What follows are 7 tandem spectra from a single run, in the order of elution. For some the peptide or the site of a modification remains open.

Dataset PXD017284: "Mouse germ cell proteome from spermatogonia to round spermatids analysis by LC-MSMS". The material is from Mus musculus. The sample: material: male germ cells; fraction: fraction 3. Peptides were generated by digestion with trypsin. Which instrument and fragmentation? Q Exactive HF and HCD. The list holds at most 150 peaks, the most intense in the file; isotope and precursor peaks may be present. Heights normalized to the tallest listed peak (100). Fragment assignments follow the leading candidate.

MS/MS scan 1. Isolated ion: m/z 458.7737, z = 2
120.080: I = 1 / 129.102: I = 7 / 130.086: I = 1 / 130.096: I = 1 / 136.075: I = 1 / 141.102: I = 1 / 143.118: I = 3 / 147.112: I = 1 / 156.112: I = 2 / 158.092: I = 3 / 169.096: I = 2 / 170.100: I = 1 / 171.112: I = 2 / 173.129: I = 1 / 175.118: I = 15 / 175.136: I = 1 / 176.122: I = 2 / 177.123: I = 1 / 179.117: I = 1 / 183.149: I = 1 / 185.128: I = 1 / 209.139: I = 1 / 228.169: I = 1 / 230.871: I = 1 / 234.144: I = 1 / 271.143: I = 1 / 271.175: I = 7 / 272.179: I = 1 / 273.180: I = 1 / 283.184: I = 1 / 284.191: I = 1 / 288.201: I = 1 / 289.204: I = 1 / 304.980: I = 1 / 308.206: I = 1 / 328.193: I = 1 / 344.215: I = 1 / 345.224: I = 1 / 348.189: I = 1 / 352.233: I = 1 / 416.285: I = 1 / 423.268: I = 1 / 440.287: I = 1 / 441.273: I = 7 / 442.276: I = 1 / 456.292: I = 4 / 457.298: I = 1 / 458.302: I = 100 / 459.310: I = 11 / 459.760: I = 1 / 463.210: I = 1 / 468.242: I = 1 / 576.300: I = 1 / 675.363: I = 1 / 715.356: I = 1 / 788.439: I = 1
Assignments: no assignments
Best match: no reliable match
Observed mass: 915.533 Da

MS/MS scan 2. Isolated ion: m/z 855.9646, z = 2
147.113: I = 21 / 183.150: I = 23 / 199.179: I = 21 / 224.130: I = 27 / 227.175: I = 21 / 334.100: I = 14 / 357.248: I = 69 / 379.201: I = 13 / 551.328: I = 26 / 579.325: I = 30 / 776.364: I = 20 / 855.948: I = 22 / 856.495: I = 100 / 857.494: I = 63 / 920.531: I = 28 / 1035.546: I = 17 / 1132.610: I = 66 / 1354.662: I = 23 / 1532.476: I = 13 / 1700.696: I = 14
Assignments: 147.113 -> y1, 199.179 -> a2, 227.175 -> b2, 357.248 -> y3, 551.328 -> a5, 579.325 -> b5, 920.531 -> y8, 1132.610 -> y10
Best match: ILSQHPN[Deamidated]HLQGQPIK - fairly confident
Molecular formula: C76H123N23O22
Mass error: -3.9 ppm
Backbone bonds with an ion: 5 of 14
Observed mass: 1709.915 Da

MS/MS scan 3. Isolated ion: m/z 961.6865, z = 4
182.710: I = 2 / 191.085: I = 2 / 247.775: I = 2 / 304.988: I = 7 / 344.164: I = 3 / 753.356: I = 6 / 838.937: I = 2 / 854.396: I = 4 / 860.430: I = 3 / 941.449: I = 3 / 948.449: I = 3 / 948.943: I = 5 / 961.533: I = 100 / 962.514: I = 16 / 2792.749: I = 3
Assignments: 344.164 -> internal-PVM[Oxidation], 753.356 -> y6, 854.396 -> y7, 948.449 -> y18++, 948.943 -> y18++ isotope
Best match: QVPVM[Oxidation]QGAGMQGASMQGGSQPGGFSPGQSQVTPQDHEK at M+2 - doubtful; else QVPVMQGAGMQGASM[Oxidation]QGGSQPGGFSPGQSQVTPQDHEK at M+2 - doubtful; else QVPVMQGAGM[Oxidation]QGASMQGGSQPGGFSPGQSQVTPQDHEK at M+2 - doubtful
Positional isomers that this scan does not fully resolve.
Observed mass: 3842.717 Da (M+2 peak)

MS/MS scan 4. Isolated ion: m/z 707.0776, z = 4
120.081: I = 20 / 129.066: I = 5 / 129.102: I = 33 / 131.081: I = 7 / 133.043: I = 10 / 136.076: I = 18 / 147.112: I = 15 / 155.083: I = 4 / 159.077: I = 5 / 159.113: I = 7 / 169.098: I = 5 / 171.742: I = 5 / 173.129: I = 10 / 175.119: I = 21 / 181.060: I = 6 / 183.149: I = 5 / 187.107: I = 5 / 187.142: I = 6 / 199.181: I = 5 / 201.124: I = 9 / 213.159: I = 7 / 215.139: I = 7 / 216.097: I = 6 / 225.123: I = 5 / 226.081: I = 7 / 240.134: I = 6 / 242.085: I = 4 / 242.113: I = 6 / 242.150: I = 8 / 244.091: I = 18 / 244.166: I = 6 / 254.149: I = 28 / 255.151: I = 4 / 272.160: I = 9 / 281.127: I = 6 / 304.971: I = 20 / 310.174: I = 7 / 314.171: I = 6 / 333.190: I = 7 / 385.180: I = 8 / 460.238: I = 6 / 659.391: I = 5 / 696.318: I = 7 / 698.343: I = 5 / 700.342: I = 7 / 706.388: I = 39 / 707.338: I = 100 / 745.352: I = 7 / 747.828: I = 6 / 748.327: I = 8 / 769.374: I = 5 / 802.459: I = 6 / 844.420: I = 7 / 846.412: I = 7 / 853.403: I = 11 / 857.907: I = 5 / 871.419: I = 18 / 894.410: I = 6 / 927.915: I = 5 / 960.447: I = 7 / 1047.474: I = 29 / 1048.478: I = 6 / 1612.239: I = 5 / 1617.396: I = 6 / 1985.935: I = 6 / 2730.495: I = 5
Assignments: 120.081 -> b2-H2O++, 133.043 -> immonium C(cam), 169.098 -> b3-NH3++, 175.119 -> y1, 240.134 -> b2-NH3, 333.190 -> y3, 700.342 -> b14-H2O++, 745.352 -> y7, 747.828 -> y14++, 748.327 -> y14++ isotope, 846.412 -> y8, 853.403 -> b8-H2O, 871.419 -> b8, 927.915 -> y18++, 960.447 -> y9, 1047.474 -> y10, 1048.478 -> y10 isotope
Best match: KQPDSLDSVSSSVSSC[Carbamidomethyl]LSNTTSSHGTR at M+1 - fairly confident
Molecular formula: C111H186N36O48S
Backbone bonds with an ion: 9 of 26
Observed mass: 2824.281 Da (M+1 peak)

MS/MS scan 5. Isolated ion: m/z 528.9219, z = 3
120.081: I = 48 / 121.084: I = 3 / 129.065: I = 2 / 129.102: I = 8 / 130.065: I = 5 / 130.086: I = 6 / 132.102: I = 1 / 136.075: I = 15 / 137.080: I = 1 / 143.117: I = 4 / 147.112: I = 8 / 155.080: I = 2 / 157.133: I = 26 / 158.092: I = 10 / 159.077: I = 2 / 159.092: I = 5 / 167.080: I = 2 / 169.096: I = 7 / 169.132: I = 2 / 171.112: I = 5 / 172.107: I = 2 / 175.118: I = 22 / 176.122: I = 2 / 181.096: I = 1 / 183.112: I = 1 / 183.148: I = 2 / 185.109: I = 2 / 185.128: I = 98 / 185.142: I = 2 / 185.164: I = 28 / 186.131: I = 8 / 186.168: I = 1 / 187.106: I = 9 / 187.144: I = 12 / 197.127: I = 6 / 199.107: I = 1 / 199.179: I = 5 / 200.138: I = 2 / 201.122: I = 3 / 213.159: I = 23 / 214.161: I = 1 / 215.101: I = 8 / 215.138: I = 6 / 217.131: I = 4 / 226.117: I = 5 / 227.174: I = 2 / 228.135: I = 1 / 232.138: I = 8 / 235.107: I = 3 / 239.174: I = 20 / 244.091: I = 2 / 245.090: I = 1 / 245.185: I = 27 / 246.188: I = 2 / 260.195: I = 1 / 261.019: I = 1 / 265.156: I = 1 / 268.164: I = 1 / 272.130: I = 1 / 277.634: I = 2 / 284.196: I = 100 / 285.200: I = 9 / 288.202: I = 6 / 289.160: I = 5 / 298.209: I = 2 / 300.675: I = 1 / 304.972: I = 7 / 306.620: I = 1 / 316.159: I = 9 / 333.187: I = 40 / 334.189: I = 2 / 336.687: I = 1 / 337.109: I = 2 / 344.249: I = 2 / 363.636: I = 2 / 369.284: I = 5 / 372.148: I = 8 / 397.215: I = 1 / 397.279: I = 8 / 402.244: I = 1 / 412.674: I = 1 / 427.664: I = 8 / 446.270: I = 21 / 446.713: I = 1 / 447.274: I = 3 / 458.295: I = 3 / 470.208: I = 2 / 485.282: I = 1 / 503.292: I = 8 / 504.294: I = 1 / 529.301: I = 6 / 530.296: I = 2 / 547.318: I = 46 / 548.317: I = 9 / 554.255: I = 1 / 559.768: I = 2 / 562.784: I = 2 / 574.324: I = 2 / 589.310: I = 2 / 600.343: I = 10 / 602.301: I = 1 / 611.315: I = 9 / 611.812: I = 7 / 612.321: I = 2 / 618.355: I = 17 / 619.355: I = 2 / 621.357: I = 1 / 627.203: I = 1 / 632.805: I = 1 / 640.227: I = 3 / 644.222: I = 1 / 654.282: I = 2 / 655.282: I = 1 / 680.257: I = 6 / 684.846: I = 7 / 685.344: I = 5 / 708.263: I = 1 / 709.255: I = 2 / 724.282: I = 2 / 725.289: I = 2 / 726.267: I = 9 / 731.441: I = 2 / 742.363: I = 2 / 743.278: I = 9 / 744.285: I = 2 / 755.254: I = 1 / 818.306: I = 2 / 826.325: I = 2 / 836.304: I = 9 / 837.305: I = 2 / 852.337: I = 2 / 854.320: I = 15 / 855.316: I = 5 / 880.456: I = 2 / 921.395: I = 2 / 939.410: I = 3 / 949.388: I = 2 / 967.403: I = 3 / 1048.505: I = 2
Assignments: 120.081 -> immonium F, 121.084 -> immonium F isotope, 158.092 -> y1-NH3, 175.118 -> y1, 176.122 -> y1 isotope, 187.106 -> a2, 215.101 -> b2, 232.138 -> y2, 265.156 -> y5-H2O++, 300.675 -> y6-H2O++, 316.159 -> y3-NH3, 333.187 -> y3, 334.189 -> y3 isotope, 446.270 -> y4, 447.274 -> y4 isotope, 547.318 -> y5, 548.317 -> y5 isotope, 600.343 -> y6-H2O, 618.355 -> y6, 619.355 -> y6 isotope, 708.263 -> b6-H2O, 726.267 -> b6, 731.441 -> y7, 826.325 -> a7, 836.304 -> b7-H2O, 837.305 -> b7-H2O isotope, 854.320 -> b7, 855.316 -> b7 isotope, 939.410 -> a8, 949.388 -> b8-H2O, 967.403 -> b8
Best match: VDFPQDQLATLTGR with an aluminium ion in place of three protons (+23.958 Da) (unlocalised) - fairly confident
Observed mass: 1583.744 Da

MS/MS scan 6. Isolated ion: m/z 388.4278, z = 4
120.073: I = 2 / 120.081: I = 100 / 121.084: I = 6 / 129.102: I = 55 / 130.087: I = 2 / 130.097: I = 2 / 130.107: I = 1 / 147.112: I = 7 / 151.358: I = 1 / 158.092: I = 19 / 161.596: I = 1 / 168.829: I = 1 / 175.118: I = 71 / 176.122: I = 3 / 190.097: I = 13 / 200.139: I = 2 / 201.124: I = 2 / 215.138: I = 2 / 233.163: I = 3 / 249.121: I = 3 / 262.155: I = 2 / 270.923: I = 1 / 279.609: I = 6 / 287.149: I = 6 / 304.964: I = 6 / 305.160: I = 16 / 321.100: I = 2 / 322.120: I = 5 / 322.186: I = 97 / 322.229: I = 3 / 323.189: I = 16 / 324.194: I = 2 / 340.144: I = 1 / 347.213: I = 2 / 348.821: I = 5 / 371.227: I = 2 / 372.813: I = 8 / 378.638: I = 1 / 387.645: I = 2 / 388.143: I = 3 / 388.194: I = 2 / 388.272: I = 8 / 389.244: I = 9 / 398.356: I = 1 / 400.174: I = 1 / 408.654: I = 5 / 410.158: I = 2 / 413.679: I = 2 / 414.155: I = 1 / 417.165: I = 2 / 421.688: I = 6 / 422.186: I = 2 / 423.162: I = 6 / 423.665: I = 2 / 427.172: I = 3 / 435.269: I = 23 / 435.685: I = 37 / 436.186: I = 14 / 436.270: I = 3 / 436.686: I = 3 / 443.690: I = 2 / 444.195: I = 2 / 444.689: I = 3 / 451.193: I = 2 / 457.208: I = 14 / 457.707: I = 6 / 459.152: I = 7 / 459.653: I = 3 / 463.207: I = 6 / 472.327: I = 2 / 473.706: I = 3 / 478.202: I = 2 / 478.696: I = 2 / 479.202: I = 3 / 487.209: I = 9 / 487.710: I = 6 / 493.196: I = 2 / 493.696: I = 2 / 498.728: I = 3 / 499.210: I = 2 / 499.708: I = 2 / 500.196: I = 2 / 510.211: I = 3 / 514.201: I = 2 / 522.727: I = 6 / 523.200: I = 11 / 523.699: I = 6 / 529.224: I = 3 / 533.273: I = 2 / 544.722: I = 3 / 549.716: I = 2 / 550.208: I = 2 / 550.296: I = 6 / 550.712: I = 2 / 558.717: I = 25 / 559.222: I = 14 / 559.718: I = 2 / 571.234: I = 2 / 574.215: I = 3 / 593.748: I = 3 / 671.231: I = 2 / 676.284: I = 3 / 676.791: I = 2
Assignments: 120.081 -> immonium F, 121.084 -> immonium F isotope, 158.092 -> y1-NH3, 161.596 -> y2++, 175.118 -> y1, 176.122 -> y1 isotope, 200.139 -> b2, 305.160 -> y2-NH3, 322.120 -> b5++, 322.186 -> y2, 323.189 -> y2 isotope, 324.194 -> y2 2nd isotope, 427.172 -> b7-NH3++, 435.269 -> y3, 435.685 -> b7++, 436.186 -> b7++ isotope, 436.270 -> y3 isotope, 436.686 -> b7++ 2nd isotope, 533.273 -> y4-NH3, 549.716 -> b9-H2O++, 550.208 -> b9-NH3++, 550.296 -> y4, 550.712 -> b9-NH3++ isotope, 558.717 -> b9++, 559.222 -> b9++ isotope, 559.718 -> b9++ 2nd isotope, 593.748 -> y9-H2O++, 676.284 -> y10++, 676.791 -> y10++ isotope
Best match: AKFEELNMDLFR plus a calcium ion in place of two protons (+37.947 Da), site not determined - fairly confident
Observed mass: 1549.682 Da

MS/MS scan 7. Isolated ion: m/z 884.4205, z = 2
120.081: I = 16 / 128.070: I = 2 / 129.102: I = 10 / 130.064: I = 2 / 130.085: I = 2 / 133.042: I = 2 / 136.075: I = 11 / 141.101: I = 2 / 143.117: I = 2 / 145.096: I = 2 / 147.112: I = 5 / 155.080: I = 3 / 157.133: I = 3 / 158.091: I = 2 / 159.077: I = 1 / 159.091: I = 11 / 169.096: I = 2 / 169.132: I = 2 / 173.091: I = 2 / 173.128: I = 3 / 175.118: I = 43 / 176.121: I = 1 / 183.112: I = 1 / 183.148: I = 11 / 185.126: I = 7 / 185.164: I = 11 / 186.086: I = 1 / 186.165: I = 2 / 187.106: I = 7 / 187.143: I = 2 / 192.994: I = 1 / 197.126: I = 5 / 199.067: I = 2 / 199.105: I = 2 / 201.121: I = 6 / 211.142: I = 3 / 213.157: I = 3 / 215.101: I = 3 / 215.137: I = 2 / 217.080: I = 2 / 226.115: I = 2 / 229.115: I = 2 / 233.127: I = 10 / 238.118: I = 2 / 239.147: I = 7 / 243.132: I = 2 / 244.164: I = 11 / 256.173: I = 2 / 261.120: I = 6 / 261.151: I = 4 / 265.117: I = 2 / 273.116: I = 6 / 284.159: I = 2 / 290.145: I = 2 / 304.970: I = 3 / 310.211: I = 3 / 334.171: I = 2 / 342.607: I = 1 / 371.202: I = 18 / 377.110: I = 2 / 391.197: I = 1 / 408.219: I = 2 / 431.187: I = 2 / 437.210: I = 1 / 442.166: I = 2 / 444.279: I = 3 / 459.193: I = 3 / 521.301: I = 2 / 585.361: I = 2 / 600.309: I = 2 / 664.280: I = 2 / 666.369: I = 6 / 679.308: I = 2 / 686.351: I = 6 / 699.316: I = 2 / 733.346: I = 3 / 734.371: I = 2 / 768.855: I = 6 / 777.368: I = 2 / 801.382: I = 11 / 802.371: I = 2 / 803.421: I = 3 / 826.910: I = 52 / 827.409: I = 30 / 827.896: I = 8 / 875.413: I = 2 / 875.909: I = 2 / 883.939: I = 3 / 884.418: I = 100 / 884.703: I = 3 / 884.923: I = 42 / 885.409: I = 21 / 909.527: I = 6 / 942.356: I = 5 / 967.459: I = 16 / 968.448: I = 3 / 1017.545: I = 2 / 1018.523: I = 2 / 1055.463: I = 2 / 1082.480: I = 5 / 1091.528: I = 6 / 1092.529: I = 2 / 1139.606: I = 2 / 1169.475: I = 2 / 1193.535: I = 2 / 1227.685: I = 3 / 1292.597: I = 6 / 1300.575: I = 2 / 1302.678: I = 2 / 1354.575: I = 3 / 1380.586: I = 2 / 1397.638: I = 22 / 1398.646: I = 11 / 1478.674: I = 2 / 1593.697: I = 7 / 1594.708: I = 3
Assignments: 120.081 -> immonium F, 141.101 -> internal-PA-CO, 158.091 -> y1-NH3, 159.091 -> immonium W, 169.096 -> internal-PA, 175.118 -> y1, 176.121 -> y1 isotope, 187.106 -> a2, 215.101 -> b2, 256.173 -> internal-VR, 273.116 -> y2-NH3, 290.145 -> y2, 371.202 -> b3, 431.187 -> internal-PAFD, 459.193 -> y3-NH3, 686.351 -> b6, 699.316 -> y12++, 733.346 -> y6, 768.855 -> y13-NH3++, 777.368 -> y13++, 801.382 -> b7, 826.910 -> y14++, 827.409 -> y14++ isotope, 875.413 -> prec-H2O++, 875.909 -> prec-H2O++ isotope, 884.418 -> prec++, 884.923 -> prec++ isotope, 967.459 -> y8, 1082.480 -> y9, 1193.535 -> b11, 1292.597 -> b12, 1300.575 -> y11, 1380.586 -> y12-NH3, 1397.638 -> y12, 1398.646 -> y12 isotope, 1478.674 -> b13, 1593.697 -> b14, 1594.708 -> b14 isotope
Best match: DVRPAFDSFSAVWDR - confident
Molecular formula: C80H114N22O24
Mass error: -6.3 ppm
Backbone bonds with an ion: 11 of 14
Observed mass: 1766.826 Da
Peptide ends: one end was not made by the enzyme